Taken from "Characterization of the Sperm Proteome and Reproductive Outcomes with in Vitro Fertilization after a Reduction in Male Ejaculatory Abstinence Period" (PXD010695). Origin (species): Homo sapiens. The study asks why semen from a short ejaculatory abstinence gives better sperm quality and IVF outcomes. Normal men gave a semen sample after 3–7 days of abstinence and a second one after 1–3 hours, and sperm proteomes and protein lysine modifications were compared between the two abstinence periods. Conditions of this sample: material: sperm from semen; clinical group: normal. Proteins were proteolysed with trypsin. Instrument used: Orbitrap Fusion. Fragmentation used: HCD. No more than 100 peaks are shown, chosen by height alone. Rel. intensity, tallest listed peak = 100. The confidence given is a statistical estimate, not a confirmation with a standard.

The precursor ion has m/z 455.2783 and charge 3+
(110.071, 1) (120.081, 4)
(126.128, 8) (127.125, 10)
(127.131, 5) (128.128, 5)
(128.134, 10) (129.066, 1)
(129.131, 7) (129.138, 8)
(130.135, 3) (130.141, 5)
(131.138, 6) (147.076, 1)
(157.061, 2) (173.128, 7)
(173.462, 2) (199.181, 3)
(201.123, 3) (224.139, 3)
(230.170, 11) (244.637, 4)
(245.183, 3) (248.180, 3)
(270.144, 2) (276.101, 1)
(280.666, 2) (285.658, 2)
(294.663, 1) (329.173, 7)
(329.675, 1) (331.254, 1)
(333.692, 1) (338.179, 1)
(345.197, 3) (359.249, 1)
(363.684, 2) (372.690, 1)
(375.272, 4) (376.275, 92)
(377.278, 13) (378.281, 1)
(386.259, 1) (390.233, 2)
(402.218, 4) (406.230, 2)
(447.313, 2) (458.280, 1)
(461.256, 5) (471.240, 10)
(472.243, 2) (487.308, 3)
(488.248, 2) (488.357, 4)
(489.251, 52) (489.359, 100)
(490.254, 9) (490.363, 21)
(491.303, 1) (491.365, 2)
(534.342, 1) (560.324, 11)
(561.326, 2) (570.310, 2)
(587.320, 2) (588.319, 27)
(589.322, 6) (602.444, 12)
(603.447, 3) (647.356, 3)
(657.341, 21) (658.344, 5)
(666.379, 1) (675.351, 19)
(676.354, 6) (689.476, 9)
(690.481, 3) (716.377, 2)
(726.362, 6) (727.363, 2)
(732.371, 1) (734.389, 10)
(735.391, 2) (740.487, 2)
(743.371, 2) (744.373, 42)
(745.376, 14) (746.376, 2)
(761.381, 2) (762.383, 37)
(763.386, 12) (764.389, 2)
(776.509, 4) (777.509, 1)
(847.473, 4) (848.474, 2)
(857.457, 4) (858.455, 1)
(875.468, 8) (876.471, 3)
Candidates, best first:
1. (tmt)-DGSVSSLLK(tmt) (0.99)
Chemical formula: C54[13C]8H108N12[15N]2O19; Cleavages seen: 8 of 8; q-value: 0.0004; Source protein: Ubiquitin thioesterase OTUB2 (OTUB2, Q96DC9); Residues: 112-120; Taxon: Homo sapiens
Peak identities:
  126.128 reporter
  127.125 reporter
  127.131 reporter
  128.128 reporter
  128.134 reporter
  129.131 reporter
  129.138 reporter
  130.135 reporter
  130.141 reporter
  131.138 reporter
  173.128 int. SL-CO
  201.123 int. SL
  230.170 tag ion
  245.183 y2 2+
  345.197 b1
  359.249 y1-NH3
  376.275 y1
  377.278 y1 isotope
  378.281 y1 2nd isotope
  402.218 b2
  461.256 a3
  471.240 b3-H2O
  472.243 b3-H2O isotope
  489.251 b3
  489.359 y2
  490.254 b3 isotope
  490.363 y2 isotope
  491.365 y2 2nd isotope
  560.324 a4
  561.326 a4 isotope
  570.310 b4-H2O
  588.319 b4
  589.322 b4 isotope
  602.444 y3
  603.447 y3 isotope
  647.356 a5
  657.341 b5-H2O
  658.344 b5-H2O isotope
  675.351 b5
  676.354 b5 isotope
  689.476 y4
  690.481 y4 isotope
  734.389 a6
  735.391 a6 isotope
  744.373 b6-H2O
  745.376 b6-H2O isotope
  746.376 b6-H2O 2nd isotope
  762.383 b6
  763.386 b6 isotope
  764.389 b6 2nd isotope
  776.509 y5
  777.509 y5 isotope
  847.473 a7
  848.474 a7 isotope
  857.457 b7-H2O
  858.455 b7-H2O isotope
  875.468 b7
  876.471 b7 isotope